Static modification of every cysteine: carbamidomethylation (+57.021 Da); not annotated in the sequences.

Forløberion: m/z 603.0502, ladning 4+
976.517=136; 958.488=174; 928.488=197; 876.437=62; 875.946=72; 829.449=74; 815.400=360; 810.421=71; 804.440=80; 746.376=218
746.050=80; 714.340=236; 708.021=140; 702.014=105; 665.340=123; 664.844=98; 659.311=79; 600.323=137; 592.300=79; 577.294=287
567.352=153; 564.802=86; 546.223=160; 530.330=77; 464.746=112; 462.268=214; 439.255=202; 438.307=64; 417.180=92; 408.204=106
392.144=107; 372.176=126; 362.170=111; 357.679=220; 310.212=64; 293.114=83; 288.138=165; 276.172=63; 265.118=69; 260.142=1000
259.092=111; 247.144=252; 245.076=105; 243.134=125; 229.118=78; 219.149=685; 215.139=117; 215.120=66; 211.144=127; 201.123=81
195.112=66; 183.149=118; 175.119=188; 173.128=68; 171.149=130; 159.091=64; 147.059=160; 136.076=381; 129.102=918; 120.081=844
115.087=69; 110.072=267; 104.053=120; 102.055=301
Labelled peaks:
260.142 → a2
136.076 → imm(Y)
815.400 → y7
102.055 → imm(E)
577.294 → y5
110.072 → imm(H)
357.679 → y6^2+
746.376 → y13^2+
462.268 → y4
928.488 → y8
175.119 → y1
288.138 → b2
147.059 → a1
546.223 → b4
708.021 → y18^3+
600.323 → y11^2+
372.176 → internal LEE
243.134 → internal LE
665.340 → y12^2+ isotope
104.053 → imm(M)
215.139 → internal LT
464.746 → y8^2+
259.092 → internal EE
408.204 → y7^2+
664.844 → y12^2+
417.180 → b3
564.802 → y10^2+
293.114 → internal YE
201.123 → internal SI
659.311 → b5
875.946 → y15^2+
810.421 → y14^2+
265.118 → internal YE-28
173.128 → internal SI-28
ID: [+43.0058]-MLEEIMKYEASILTHDSSIR (very high)
Calculated mass: 2408.1716 Da; Matched intensity: 53%; Protein's organism: Homo sapiens

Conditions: The sample was taken from Homo sapiens. Recorded for this sample: material: ejaculated spermatozoa. Digest: trypsin. Fragmentation type: HCD.